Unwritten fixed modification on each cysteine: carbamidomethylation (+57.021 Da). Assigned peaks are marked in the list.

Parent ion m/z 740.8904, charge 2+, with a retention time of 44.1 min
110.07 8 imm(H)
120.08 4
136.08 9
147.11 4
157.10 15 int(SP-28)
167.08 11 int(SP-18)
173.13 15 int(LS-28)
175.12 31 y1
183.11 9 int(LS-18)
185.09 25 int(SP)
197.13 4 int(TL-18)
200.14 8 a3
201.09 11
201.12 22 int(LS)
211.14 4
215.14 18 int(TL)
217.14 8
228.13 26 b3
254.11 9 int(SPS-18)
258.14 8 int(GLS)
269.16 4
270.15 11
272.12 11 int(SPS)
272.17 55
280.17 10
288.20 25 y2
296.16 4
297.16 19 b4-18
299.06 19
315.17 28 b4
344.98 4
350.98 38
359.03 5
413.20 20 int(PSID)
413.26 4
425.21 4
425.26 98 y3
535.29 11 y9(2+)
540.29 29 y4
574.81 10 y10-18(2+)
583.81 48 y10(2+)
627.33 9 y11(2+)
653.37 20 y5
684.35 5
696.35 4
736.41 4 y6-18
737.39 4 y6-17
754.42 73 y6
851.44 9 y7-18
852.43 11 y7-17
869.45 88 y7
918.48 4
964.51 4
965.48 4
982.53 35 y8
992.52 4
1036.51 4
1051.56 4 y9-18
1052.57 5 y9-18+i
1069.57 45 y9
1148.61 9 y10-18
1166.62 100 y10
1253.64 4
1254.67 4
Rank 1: GGLSPSIDTLDHIR [99%]
Calculated monoisotopic mass: 1479.7682 Da | Precursor mass error: -1.3 ppm | Intensity explained: 80% | Backbone bonds with an ion: 11 of 13 | Measured neutral mass: 1479.766 Da

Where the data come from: The biological source of the sample is Homo sapiens. Acquired with HCD fragmentation.